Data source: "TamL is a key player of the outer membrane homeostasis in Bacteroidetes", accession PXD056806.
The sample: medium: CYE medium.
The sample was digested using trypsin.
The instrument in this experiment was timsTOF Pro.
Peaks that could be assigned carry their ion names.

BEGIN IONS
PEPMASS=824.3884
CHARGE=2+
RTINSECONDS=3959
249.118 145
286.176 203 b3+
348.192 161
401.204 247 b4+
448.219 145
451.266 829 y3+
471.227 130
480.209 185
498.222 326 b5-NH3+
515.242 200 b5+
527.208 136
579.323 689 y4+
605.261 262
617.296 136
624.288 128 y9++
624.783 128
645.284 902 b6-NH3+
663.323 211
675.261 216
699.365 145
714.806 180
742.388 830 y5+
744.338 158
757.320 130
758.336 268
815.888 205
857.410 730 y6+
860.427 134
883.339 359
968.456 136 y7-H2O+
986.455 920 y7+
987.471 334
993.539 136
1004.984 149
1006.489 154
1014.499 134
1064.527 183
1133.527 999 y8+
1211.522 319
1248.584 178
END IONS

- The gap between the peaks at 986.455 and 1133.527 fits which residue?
  The peaks are 147.072 apart, matching phenylalanine (F) with residue mass 147.068.

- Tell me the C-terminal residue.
  Arginine, written R.

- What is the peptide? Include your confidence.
  SVVDNFEDYQYIR (prob. 0.99)

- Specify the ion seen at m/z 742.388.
  m/z 742.388 = y5+; the last 5 residues (YQYIR), charge 1+.

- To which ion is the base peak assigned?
  Peak m/z 1133.527 -> y8+: the last 8 residues (FEDYQYIR), charge 1+.

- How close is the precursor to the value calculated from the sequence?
  Error +2.8 ppm vs. calculated m/z 824.3861.

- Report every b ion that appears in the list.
  b3, b4 and b5.